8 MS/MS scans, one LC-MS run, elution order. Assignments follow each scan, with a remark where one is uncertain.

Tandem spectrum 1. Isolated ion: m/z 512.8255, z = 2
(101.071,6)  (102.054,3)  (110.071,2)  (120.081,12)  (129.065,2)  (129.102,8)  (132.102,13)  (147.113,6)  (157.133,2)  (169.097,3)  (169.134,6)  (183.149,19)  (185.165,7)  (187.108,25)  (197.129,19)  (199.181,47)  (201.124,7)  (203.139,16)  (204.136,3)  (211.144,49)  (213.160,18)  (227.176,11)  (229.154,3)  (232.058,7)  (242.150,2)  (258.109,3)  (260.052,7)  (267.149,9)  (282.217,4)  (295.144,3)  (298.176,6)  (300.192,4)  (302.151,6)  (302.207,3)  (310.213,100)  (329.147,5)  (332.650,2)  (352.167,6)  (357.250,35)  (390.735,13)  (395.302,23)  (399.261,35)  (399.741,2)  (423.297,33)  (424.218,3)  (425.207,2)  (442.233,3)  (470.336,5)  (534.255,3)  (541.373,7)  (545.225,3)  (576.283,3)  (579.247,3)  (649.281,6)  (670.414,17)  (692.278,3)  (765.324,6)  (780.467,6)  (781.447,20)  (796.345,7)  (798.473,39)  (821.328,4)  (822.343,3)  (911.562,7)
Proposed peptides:
1. LIQEALPIK: 99%
Mods: none | Calculated monoisotopic mass: 1023.6328 Da | Share of listed intensity explained: 32%
Annotated peaks:
(101.071,6)[immonium Q]  (102.054,3)[immonium E]  (110.071,2)[?]  (120.081,12)[?]  (129.065,2)[?]  (129.102,8)[y1-18]  (132.102,13)[?]  (147.113,6)[y1]  (157.133,2)[?]  (169.097,3)[?]  (169.134,6)[?]  (183.149,19)[?]  (185.165,7)[?]  (187.108,25)[?]  (197.129,19)[?]  (199.181,47)[a2]  (201.124,7)[?]  (203.139,16)[?]  (204.136,3)[?]  (211.144,49)[?]  (213.160,18)[?]  (227.176,11)[b2]  (229.154,3)[?]  (232.058,7)[?]  (242.150,2)[?]  (258.109,3)[?]  (260.052,7)[?]  (267.149,9)[?]  (282.217,4)[?]  (295.144,3)[?]  (298.176,6)[?]  (300.192,4)[?]  (302.151,6)[?]  (302.207,3)[?]  (310.213,100)[?]  (329.147,5)[internal QEA]  (332.650,2)[?]  (352.167,6)[?]  (357.250,35)[y3]  (390.735,13)[y7-18^2+]  (395.302,23)[?]  (399.261,35)[?]  (399.741,2)[y7^2+]  (423.297,33)[?]  (424.218,3)[?]  (425.207,2)[?]  (442.233,3)[internal IQEA]  (470.336,5)[y4]  (534.255,3)[?]  (541.373,7)[y5]  (545.225,3)[?]  (576.283,3)[?]  (579.247,3)[?]  (649.281,6)[?]  (670.414,17)[y6]  (692.278,3)[?]  (765.324,6)[?]  (780.467,6)[y7-18]  (781.447,20)[y7-17]  (796.345,7)[?]  (798.473,39)[y7]  (821.328,4)[?]  (822.343,3)[?]  (911.562,7)[y8]

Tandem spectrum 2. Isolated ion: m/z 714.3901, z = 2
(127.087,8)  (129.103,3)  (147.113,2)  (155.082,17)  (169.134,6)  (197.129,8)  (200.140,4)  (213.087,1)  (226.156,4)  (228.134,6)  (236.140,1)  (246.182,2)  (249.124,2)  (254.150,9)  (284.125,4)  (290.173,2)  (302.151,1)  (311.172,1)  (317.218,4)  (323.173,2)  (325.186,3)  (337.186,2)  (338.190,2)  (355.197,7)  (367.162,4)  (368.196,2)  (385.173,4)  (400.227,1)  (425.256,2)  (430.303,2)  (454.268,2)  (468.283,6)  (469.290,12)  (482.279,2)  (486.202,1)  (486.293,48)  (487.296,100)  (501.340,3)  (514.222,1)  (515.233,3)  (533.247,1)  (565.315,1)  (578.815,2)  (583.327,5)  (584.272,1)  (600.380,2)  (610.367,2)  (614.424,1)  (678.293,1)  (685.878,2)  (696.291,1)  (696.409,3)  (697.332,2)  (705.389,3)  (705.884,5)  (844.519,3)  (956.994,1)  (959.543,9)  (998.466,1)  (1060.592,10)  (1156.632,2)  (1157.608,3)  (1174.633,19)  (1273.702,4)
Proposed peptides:
1. GPVNTDETIALAVK: 99%
Mods: none | Calculated monoisotopic mass: 1426.7668 Da | Share of listed intensity explained: 33%
Annotated peaks:
(127.087,8)[a2]  (129.103,3)[y1-18]  (147.113,2)[y1]  (155.082,17)[b2]  (169.134,6)[?]  (197.129,8)[?]  (200.140,4)[?]  (213.087,1)[?]  (226.156,4)[a3]  (228.134,6)[?]  (236.140,1)[b3-18]  (246.182,2)[y2]  (249.124,2)[?]  (254.150,9)[b3]  (284.125,4)[?]  (290.173,2)[?]  (302.151,1)[?]  (311.172,1)[internal PVN]  (317.218,4)[y3]  (323.173,2)[?]  (325.186,3)[?]  (337.186,2)[?]  (338.190,2)[?]  (355.197,7)[?]  (367.162,4)[?]  (368.196,2)[b4]  (385.173,4)[?]  (400.227,1)[?]  (425.256,2)[?]  (430.303,2)[y4]  (454.268,2)[?]  (468.283,6)[?]  (469.290,12)[?]  (482.279,2)[?]  (486.202,1)[?]  (486.293,48)[?]  (487.296,100)[?]  (501.340,3)[y5]  (514.222,1)[?]  (515.233,3)[?]  (533.247,1)[?]  (565.315,1)[?]  (578.815,2)[y11-18^2+]  (583.327,5)[?]  (584.272,1)[b6]  (600.380,2)[?]  (610.367,2)[?]  (614.424,1)[y6]  (678.293,1)[?]  (685.878,2)[y13^2+]  (696.291,1)[b7-17]  (696.409,3)[?]  (697.332,2)[?]  (705.389,3)[precursor-18^2+]  (705.884,5)[precursor-17^2+]  (844.519,3)[y8]  (956.994,1)[?]  (959.543,9)[y9]  (998.466,1)[?]  (1060.592,10)[y10]  (1156.632,2)[y11-18]  (1157.608,3)[y11-17]  (1174.633,19)[y11]  (1273.702,4)[y12]

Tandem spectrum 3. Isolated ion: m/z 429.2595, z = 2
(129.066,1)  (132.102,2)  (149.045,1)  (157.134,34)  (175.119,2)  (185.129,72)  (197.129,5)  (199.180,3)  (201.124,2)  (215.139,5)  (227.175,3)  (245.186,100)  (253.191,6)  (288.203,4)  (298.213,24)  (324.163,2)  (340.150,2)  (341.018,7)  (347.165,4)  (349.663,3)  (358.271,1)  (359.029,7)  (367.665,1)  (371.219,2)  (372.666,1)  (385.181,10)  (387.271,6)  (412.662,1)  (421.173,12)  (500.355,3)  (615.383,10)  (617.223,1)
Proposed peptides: not identified

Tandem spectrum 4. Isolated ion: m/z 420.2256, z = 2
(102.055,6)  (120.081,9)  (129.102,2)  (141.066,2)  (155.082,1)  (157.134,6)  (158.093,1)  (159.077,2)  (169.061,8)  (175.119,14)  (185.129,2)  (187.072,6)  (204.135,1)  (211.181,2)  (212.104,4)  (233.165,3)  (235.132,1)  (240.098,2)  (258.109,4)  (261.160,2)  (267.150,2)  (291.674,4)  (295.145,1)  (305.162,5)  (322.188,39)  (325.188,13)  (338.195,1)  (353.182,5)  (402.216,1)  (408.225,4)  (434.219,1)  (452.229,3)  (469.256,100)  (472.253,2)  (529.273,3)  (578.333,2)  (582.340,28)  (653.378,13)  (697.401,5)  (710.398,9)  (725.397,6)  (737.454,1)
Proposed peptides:
1. EGALFFR: 95%
Mods: none | Calculated monoisotopic mass: 838.4337 Da | Share of listed intensity explained: 84%
Annotated peaks:
(102.055,6)[a1]  (120.081,9)[immonium F]  (129.102,2)[?]  (141.066,2)[?]  (155.082,1)[?]  (157.134,6)[internal AL-28]  (158.093,1)[y1-17]  (159.077,2)[a2]  (169.061,8)[b2-18]  (175.119,14)[y1]  (185.129,2)[internal AL]  (187.072,6)[b2]  (204.135,1)[?]  (211.181,2)[?]  (212.104,4)[?]  (233.165,3)[internal LF-28]  (235.132,1)[?]  (240.098,2)[b3-18]  (258.109,4)[b3]  (261.160,2)[internal LF]  (267.150,2)[internal FF-28]  (291.674,4)[y4^2+]  (295.145,1)[internal FF]  (305.162,5)[y2-17]  (322.188,39)[y2]  (325.188,13)[?]  (338.195,1)[?]  (353.182,5)[b4-18]  (402.216,1)[?]  (408.225,4)[?]  (434.219,1)[?]  (452.229,3)[y3-17]  (469.256,100)[y3]  (472.253,2)[?]  (529.273,3)[?]  (578.333,2)[?]  (582.340,28)[y4]  (653.378,13)[y5]  (697.401,5)[?]  (710.398,9)[y6]  (725.397,6)[?]  (737.454,1)[?]

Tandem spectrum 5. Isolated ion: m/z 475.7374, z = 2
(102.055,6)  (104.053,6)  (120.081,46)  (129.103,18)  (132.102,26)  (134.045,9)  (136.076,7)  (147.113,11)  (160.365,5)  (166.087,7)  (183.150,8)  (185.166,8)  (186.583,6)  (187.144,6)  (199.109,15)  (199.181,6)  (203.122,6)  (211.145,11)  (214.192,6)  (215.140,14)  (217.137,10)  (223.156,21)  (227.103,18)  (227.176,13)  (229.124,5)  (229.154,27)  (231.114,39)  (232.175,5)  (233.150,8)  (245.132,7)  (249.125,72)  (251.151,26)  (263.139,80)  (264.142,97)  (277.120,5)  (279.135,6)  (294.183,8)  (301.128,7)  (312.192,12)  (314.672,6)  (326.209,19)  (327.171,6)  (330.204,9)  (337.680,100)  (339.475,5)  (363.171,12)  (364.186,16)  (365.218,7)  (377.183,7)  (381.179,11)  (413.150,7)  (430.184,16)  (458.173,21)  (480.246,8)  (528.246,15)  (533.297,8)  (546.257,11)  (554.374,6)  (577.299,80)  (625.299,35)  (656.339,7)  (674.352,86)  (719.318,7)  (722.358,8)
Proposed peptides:
1. EFPPDAFK: 90%
Mods: none | Calculated monoisotopic mass: 949.4545 Da | Share of listed intensity explained: 40%
Annotated peaks:
(102.055,6)[a1]  (104.053,6)[?]  (120.081,46)[immonium F]  (129.103,18)[y1-18]  (132.102,26)[?]  (134.045,9)[?]  (136.076,7)[?]  (147.113,11)[y1]  (160.365,5)[?]  (166.087,7)[?]  (183.150,8)[?]  (185.166,8)[?]  (186.583,6)[?]  (187.144,6)[?]  (199.109,15)[?]  (199.181,6)[?]  (203.122,6)[?]  (211.145,11)[?]  (214.192,6)[?]  (215.140,14)[?]  (217.137,10)[?]  (223.156,21)[?]  (227.103,18)[?]  (227.176,13)[?]  (229.124,5)[?]  (229.154,27)[?]  (231.114,39)[?]  (232.175,5)[?]  (233.150,8)[?]  (245.132,7)[?]  (249.125,72)[a2]  (251.151,26)[?]  (263.139,80)[?]  (264.142,97)[?]  (277.120,5)[b2]  (279.135,6)[?]  (294.183,8)[y2]  (301.128,7)[?]  (312.192,12)[?]  (314.672,6)[?]  (326.209,19)[?]  (327.171,6)[?]  (330.204,9)[?]  (337.680,100)[y6^2+]  (339.475,5)[?]  (363.171,12)[?]  (364.186,16)[?]  (365.218,7)[y3]  (377.183,7)[?]  (381.179,11)[internal PPDA]  (413.150,7)[?]  (430.184,16)[?]  (458.173,21)[?]  (480.246,8)[y4]  (528.246,15)[internal PPDAF]  (533.297,8)[?]  (546.257,11)[?]  (554.374,6)[?]  (577.299,80)[y5]  (625.299,35)[?]  (656.339,7)[y6-18]  (674.352,86)[y6]  (719.318,7)[?]  (722.358,8)[?]

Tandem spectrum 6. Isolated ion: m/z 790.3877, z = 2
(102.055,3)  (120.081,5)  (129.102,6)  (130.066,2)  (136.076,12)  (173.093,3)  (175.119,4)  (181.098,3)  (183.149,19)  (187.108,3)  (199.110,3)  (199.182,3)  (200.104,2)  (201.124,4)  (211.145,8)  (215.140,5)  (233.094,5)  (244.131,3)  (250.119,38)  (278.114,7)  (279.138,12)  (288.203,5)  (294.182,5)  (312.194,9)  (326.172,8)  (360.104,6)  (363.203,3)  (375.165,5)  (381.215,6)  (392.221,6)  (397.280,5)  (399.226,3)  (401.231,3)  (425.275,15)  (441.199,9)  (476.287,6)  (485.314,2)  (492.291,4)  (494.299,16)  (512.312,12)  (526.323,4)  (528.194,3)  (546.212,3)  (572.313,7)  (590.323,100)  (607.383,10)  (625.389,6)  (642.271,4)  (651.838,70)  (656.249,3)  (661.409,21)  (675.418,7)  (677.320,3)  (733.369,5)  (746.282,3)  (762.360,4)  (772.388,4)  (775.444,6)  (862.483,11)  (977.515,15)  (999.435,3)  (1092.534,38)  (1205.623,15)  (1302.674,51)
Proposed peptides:
1. NYPLDDSNPYIIR: 90%
Mods: none | Calculated monoisotopic mass: 1578.7678 Da | Share of listed intensity explained: 52%
Annotated peaks:
(102.055,3)[?]  (120.081,5)[?]  (129.102,6)[?]  (130.066,2)[?]  (136.076,12)[immonium Y]  (173.093,3)[?]  (175.119,4)[y1]  (181.098,3)[?]  (183.149,19)[internal PL-28]  (187.108,3)[?]  (199.110,3)[?]  (199.182,3)[?]  (200.104,2)[?]  (201.124,4)[?]  (211.145,8)[internal PL]  (215.140,5)[?]  (233.094,5)[?]  (244.131,3)[?]  (250.119,38)[a2]  (278.114,7)[b2]  (279.138,12)[?]  (288.203,5)[y2]  (294.182,5)[?]  (312.194,9)[?]  (326.172,8)[internal PLD]  (360.104,6)[?]  (363.203,3)[?]  (375.165,5)[b3]  (381.215,6)[?]  (392.221,6)[?]  (397.280,5)[?]  (399.226,3)[?]  (401.231,3)[?]  (425.275,15)[?]  (441.199,9)[internal PLDD]  (476.287,6)[?]  (485.314,2)[?]  (492.291,4)[?]  (494.299,16)[?]  (512.312,12)[?]  (526.323,4)[?]  (528.194,3)[?]  (546.212,3)[?]  (572.313,7)[?]  (590.323,100)[?]  (607.383,10)[?]  (625.389,6)[?]  (642.271,4)[internal PLDDSN]  (651.838,70)[y11^2+]  (656.249,3)[?]  (661.409,21)[y5]  (675.418,7)[?]  (677.320,3)[?]  (733.369,5)[y12^2+]  (746.282,3)[?]  (762.360,4)[?]  (772.388,4)[?]  (775.444,6)[y6]  (862.483,11)[y7]  (977.515,15)[y8]  (999.435,3)[?]  (1092.534,38)[y9]  (1205.623,15)[y10]  (1302.674,51)[y11]

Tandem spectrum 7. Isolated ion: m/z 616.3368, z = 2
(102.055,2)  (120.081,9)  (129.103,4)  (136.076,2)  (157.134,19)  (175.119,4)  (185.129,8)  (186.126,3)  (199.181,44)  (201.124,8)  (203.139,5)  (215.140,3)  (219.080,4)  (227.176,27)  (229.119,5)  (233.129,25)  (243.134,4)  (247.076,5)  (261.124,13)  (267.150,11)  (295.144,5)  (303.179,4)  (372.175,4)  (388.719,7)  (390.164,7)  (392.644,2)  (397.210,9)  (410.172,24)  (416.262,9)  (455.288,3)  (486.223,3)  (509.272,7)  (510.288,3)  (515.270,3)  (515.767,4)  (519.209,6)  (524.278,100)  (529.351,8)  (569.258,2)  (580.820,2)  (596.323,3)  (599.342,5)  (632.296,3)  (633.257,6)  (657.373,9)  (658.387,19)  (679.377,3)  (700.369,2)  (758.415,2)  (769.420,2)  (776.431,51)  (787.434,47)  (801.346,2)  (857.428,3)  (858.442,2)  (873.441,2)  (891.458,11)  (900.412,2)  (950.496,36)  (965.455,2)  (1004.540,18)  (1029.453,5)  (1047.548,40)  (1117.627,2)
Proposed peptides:
1. ALPYEEILQR: 99%
Mods: none | Calculated monoisotopic mass: 1230.6608 Da | Share of listed intensity explained: 64%
Annotated peaks:
(102.055,2)[immonium E]  (120.081,9)[?]  (129.103,4)[?]  (136.076,2)[immonium Y]  (157.134,19)[a2]  (175.119,4)[y1]  (185.129,8)[b2]  (186.126,3)[?]  (199.181,44)[internal IL-28]  (201.124,8)[?]  (203.139,5)[?]  (215.140,3)[internal EI-28]  (219.080,4)[?]  (227.176,27)[internal IL]  (229.119,5)[?]  (233.129,25)[internal PY-28]  (243.134,4)[internal EI]  (247.076,5)[?]  (261.124,13)[internal PY]  (267.150,11)[?]  (295.144,5)[?]  (303.179,4)[y2]  (372.175,4)[internal EEI]  (388.719,7)[?]  (390.164,7)[internal PYE]  (392.644,2)[?]  (397.210,9)[?]  (410.172,24)[?]  (416.262,9)[y3]  (455.288,3)[?]  (486.223,3)[?]  (509.272,7)[?]  (510.288,3)[?]  (515.270,3)[y8-18^2+]  (515.767,4)[y8-17^2+]  (519.209,6)[internal PYEE]  (524.278,100)[y8^2+]  (529.351,8)[y4]  (569.258,2)[?]  (580.820,2)[y9^2+]  (596.323,3)[?]  (599.342,5)[?]  (632.296,3)[internal PYEEI]  (633.257,6)[?]  (657.373,9)[?]  (658.387,19)[y5]  (679.377,3)[?]  (700.369,2)[?]  (758.415,2)[?]  (769.420,2)[y6-18]  (776.431,51)[?]  (787.434,47)[y6]  (801.346,2)[?]  (857.428,3)[?]  (858.442,2)[?]  (873.441,2)[?]  (891.458,11)[?]  (900.412,2)[?]  (950.496,36)[y7]  (965.455,2)[?]  (1004.540,18)[?]  (1029.453,5)[?]  (1047.548,40)[y8]  (1117.627,2)[?]

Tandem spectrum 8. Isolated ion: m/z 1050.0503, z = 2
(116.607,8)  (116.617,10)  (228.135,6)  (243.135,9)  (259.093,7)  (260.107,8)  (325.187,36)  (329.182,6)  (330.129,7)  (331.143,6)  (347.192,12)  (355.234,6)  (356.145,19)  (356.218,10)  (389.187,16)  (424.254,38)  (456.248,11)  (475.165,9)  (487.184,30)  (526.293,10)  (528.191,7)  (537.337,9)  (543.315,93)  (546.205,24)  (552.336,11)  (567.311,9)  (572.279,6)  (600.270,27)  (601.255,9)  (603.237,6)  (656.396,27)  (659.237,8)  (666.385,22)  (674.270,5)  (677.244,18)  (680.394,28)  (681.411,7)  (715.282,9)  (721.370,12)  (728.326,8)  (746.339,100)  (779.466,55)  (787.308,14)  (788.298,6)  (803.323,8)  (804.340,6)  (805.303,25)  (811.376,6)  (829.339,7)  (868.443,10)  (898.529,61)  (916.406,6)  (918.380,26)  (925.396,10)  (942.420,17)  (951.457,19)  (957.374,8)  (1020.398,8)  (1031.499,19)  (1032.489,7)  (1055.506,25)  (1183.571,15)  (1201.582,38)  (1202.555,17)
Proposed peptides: no confident match

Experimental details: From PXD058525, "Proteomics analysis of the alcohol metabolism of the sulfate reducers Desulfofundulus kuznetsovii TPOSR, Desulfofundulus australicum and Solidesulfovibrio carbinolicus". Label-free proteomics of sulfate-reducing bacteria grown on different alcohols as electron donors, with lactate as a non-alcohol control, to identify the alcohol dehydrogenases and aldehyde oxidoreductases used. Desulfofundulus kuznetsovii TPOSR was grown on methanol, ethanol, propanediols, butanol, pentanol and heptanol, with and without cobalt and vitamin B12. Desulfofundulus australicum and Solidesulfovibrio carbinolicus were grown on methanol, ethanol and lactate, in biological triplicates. Sample details: organism: Desulfofundulus kuznetsovii; strain: TPOSR; material: cells; genotype: wild type; treatment: electron donor: lactate (control); dose: 20 mM; time: mid-exponential phase; setting: 55 °C. Proteins were subjected to digestion with trypsin. Setup: Orbitrap Exploris 480, HCD.